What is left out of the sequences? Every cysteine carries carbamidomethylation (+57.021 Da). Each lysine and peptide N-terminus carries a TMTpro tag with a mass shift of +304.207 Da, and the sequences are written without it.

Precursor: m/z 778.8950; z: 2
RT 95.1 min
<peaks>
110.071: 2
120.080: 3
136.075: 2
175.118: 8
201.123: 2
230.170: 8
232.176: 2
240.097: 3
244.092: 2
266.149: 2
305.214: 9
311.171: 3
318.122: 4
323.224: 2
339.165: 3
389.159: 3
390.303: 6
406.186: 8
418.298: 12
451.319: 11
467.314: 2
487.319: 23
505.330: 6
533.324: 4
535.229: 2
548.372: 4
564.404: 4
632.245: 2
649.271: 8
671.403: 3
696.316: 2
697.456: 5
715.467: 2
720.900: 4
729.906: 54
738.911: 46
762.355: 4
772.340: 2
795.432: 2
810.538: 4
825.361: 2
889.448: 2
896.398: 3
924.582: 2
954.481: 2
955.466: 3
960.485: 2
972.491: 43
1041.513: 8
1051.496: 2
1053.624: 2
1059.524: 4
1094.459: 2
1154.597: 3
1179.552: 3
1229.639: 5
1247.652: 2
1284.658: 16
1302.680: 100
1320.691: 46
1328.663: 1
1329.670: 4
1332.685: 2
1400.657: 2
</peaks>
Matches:
1. LS(ph)PLINEACR: 0.99
Theoretical neutral mass: 1555.7754 Da
Matched intensity: 40%
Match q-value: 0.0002
Source protein: A kinase anchor protein 11 (Akap11, E9Q777)
Fragment matches: {"175.12": "y1", "305.21": "intact tag", "318.12": "y2-NH3", "389.16": "y3-NH3", "390.30": "a1", "406.19": "y3", "418.30": "b1", "487.32": "b2-H3PO4", "535.23": "y4", "632.25": "y5-NH3", "649.27": "y5", "697.46": "b4-H3PO4", "729.91": "precursor-H3PO4(2+)", "762.36": "y6", "795.43": "b4", "810.54": "b5-H3PO4", "924.58": "b6-H3PO4", "954.48": "y8-H2O", "955.47": "y8-NH3", "972.49": "y8", "1041.51": "y9-H3PO4", "1053.62": "b7-H3PO4"}

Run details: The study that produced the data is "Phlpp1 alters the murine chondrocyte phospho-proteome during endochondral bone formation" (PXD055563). Organism of origin: Mus musculus. The protease here was trypsin. Analysis was carried out on Orbitrap Fusion Lumos.